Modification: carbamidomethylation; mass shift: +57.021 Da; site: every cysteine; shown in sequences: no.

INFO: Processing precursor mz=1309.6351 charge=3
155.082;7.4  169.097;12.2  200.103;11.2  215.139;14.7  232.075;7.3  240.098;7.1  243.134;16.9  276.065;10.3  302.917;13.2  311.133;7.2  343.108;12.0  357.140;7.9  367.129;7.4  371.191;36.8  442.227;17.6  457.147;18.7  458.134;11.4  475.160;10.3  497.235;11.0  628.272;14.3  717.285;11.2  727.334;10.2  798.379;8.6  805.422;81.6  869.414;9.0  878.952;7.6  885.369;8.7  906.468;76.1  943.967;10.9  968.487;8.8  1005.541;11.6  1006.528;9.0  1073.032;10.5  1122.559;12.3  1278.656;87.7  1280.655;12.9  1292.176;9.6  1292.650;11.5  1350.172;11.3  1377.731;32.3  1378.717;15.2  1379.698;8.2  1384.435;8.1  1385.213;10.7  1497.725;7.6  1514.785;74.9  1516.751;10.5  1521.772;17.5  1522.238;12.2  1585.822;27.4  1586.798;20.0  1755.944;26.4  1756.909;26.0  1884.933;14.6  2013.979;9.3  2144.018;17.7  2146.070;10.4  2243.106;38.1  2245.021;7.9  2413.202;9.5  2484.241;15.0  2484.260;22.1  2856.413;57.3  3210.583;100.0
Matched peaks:
3210.58	y30
1278.66	y11
805.42	y7
906.47	y8
1514.79	y13
2856.41	y27
2243.11	y20
371.19	b3
1377.73	y12
1585.82	y14
1755.94	y16
2484.26	y23
442.23	b4
1521.77	y28²⁺
243.13	b2
215.14	a2
1884.93	y17
628.27	int(PAWSAD)
169.10	int(PA)
1005.54	y9
717.29	b6
200.10	int(QA)
1385.21	y26²⁺
276.07	int(CD)
475.16	int(QACD)
1292.18	y24²⁺
2413.20	y22
885.37	b8
232.08	int(AC)
Matches:
1) IEQACDPAWSADVAAVVMQEGLAHVCLVTPSMTLTR [0.99]
Modifications: only the fixed ones
Chemical formula: C168H272N46O54S4
Calculated mass: 3925.8835 Da
Matched intensity: 69%
Bond coverage: 20 of 35
Stretches of unproven order: I1-E2, C5-D6, P7-A8, A11-D12, A15-V16, V17-Q19, G21-L22, C26-L27, P30-R36

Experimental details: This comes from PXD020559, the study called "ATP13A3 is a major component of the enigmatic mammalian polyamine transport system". Sample: Cricetulus griseus. Sample conditions: strain: CHO cells; material: cells; extract: membrane fraction. Protein cleavage by trypsin. Analysis was carried out on Q Exactive HF. Multiply charged fragments may be listed at their singly charged m/z, since the data were charge-deconvoluted.